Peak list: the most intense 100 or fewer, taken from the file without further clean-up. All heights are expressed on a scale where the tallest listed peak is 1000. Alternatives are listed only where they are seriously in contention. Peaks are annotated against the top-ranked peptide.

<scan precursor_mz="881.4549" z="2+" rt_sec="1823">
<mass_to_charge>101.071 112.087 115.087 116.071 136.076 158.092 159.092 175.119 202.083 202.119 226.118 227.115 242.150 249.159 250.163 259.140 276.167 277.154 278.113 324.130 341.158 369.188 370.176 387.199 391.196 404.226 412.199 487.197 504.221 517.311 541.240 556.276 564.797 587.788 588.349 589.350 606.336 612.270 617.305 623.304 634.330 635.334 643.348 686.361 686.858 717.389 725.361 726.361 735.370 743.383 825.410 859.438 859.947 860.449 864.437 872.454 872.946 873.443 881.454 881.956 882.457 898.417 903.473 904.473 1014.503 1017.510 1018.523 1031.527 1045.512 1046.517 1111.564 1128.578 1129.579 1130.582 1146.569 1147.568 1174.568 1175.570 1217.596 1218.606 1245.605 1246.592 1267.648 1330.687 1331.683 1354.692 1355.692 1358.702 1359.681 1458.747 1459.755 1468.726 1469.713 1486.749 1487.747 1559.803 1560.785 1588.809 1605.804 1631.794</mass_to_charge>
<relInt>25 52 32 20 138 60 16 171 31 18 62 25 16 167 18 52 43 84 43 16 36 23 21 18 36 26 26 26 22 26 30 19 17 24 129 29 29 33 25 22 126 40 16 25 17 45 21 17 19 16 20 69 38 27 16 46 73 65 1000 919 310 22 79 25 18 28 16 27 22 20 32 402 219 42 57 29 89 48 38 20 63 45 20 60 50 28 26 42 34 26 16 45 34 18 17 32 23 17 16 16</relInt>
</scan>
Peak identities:
175.119: y1 +R
276.167: y2 +T
404.226: y3 +Q
517.311: y4 +L
588.349: y5 +A
717.389: y6 +E
903.473: y7 +W
1031.527: y8 +Q
1128.578: y9 +P
564.797: y9++
686.361: y11++ +SR
743.383: y12++ +N
277.154: b2 +IY
391.196: b3 +N
634.330: b5 +SR
859.438: b7 +PQ
1045.512: b8 +W
1174.568: b9 +E
587.788: b9++
1245.605: b10 +A
623.304: b10++
1358.702: b11 +L
1486.749: b12 +Q
158.092: y1-NH3
387.199: y3-NH3
1014.503: y8-NH3
1111.564: y9-NH3
556.276: y9-NH3++
1267.648: y10-NH3
1354.692: y11-NH3
1631.794: y13-NH3
259.140: b2-H2O
617.305: b5-NH3
1468.726: b12-H2O
735.370: b12-NH3++
249.159: a2
606.336: a5
1146.569: a9
1330.687: a11
1458.747: a12
872.454: p-H2O++
872.946: p-NH3++
881.454: p++
202.083: int(NS)
226.118: int(PQ)
242.150: int(LQ)
278.113: int(YN)
412.199: int(PQW)
541.240: int(PQWE)
725.361: int(PQWEAL)
101.071: immonium Q
112.087: immonium R-NH3
136.076: immonium Y
159.092: immonium W
250.163: a2 M+1
589.350: y5 M+1
635.334: b5 M+1
686.858: y11++ M+1
726.361: int(PQWEAL) M+1
860.449: b7 M+1
873.443: p-NH3++ M+1
881.956: p++ M+1
882.457: p++ M+2
904.473: y7 M+1
1046.517: b8 M+1
1129.579: y9 M+1
1130.582: y9 M+2
1147.568: a9 M+1
1175.570: b9 M+1
1331.683: a11 M+1
1355.692: y11-NH3 M+1
1459.755: a12 M+1
1487.747: b12 M+1
Sequence: IYNSRPQWEALQTR (99%)
Monoisotopic mass: 1760.8958 Da
Explained intensity: 89%
Bonds covered: 11 of 13

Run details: Recorded for this sample: run type: standard. Acquired with HCD fragmentation. These are synthetic peptides, not a digest.